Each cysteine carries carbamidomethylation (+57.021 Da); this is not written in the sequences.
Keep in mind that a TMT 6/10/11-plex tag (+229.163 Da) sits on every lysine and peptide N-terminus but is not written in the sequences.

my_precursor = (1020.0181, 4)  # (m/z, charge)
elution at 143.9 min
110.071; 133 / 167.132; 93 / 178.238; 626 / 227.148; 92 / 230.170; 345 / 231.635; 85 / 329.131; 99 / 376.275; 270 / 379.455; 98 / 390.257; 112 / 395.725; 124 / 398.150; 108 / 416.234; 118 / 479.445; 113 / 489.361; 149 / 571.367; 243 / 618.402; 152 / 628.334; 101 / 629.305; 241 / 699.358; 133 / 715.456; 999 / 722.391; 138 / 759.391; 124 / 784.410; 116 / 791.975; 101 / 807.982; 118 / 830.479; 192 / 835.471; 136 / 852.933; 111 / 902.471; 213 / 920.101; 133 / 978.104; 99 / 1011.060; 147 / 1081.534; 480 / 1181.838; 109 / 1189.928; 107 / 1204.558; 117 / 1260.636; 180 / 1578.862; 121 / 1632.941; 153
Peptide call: ADIGTPSNFQHIGHVGWDPNTGFDLNNLDPELK, high
Theoretical neutral mass: 4076.0434 Da
Precursor error: -0.0 ppm
Matched intensity: 49%
Bonds covered: 12 of 32
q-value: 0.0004
Precursor neutral mass: 4076.043 Da
Peak labels:
110.071	imm. H
230.170	whole tag
376.275	y1
416.234	b2
489.361	y2
618.402	y3
699.358	b11^2+
715.456	y4
784.410	b13^2+
830.479	y5
852.933	b14^2+
902.471	b15^2+
1081.534	b18^2+
1260.636	b10

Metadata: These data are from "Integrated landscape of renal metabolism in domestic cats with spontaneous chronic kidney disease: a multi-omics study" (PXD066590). Species of origin: Felis catus. Proteolysis: trypsin. The mass spectrometer used for acquisition was Orbitrap Fusion Lumos.